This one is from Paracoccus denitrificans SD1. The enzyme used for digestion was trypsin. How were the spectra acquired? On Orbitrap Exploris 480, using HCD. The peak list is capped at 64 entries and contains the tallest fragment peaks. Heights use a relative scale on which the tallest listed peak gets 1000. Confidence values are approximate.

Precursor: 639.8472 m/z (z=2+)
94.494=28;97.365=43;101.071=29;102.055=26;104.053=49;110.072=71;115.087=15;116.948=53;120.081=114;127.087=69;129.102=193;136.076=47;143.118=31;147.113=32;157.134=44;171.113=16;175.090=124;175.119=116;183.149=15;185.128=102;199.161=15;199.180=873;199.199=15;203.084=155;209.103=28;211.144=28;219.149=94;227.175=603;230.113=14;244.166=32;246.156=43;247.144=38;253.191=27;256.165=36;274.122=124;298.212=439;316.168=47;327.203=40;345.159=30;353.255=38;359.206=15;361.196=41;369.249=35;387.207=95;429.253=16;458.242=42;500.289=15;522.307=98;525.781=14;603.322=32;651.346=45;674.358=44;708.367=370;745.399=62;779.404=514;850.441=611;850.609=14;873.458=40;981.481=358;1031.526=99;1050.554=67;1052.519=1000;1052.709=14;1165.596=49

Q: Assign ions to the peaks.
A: 102.055 E immonium; 104.053 M immonium; 136.076 Y immonium; 157.134 internal-IA-CO; 175.090 internal-AM-CO; 175.119 y1+; 185.128 internal-IA; 199.180 a2+; 203.084 internal-AM; 227.175 b2+; 246.156 y2+; 274.122 internal-AMA; 298.212 b3+; 316.168 internal-IAM; 345.159 internal-AMAA; 387.207 internal-IAMA; 429.253 b4+; 500.289 b5+; 522.307 y4+; 651.346 y5+; 708.367 y6+; 779.404 y7+; 850.441 y8+; 981.481 y9+; 1052.519 y10+; 1165.596 y11+

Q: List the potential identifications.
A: {"LIAMAAGEYLAR": 0.99}